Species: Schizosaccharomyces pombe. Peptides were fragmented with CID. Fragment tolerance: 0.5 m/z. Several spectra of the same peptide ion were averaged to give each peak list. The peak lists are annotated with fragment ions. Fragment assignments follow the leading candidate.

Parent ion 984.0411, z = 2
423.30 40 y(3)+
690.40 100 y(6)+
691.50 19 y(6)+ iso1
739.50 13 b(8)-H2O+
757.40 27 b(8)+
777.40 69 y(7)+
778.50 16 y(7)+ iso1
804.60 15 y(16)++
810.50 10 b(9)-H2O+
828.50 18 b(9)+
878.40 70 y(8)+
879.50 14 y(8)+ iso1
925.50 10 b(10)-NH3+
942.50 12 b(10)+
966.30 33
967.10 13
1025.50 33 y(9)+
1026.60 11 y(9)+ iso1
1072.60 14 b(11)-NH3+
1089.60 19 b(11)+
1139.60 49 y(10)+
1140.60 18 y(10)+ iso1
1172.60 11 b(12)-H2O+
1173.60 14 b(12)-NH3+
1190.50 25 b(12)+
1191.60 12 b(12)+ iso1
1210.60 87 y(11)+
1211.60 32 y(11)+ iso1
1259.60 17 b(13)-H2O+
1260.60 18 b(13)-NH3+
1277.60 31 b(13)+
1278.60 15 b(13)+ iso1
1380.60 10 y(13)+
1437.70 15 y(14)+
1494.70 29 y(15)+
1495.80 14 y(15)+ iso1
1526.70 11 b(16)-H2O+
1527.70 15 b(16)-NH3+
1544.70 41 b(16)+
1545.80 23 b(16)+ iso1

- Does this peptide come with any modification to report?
  None.

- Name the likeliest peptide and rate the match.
  VLFIGGGIANFTSPAVTFR
Match confidence: confident

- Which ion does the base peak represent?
  The peak at m/z 690.40 belongs to y(6)+, i.e. the last 6 residues (PAVTFR), charge 1+.